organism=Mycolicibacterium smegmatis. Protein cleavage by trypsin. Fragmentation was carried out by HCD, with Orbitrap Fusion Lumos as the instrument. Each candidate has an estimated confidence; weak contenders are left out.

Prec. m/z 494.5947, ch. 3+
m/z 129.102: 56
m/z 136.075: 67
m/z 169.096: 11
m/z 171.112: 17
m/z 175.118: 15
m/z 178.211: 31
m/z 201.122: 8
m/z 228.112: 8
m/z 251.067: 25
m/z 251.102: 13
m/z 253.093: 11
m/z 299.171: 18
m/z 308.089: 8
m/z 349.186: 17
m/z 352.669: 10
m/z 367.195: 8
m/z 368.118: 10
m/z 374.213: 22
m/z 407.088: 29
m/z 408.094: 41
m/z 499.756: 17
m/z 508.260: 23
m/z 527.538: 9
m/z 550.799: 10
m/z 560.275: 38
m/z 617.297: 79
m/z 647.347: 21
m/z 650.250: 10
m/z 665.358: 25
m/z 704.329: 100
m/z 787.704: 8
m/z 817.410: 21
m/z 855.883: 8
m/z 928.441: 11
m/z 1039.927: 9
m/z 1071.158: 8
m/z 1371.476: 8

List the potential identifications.
#1 LGQPAPTLSGGEAQR (prob. 99%)

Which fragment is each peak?
mz,ion
169.10,int(PA)
171.11,b2
175.12,y1
201.12,int(LS)
299.17,b3
352.67,y7(2+)
367.20,int(PAPT)
374.21,y3
508.26,y10(2+)
560.28,y5
617.30,y6
647.35,b7-H2O
665.36,b7
704.33,y7
817.41,y8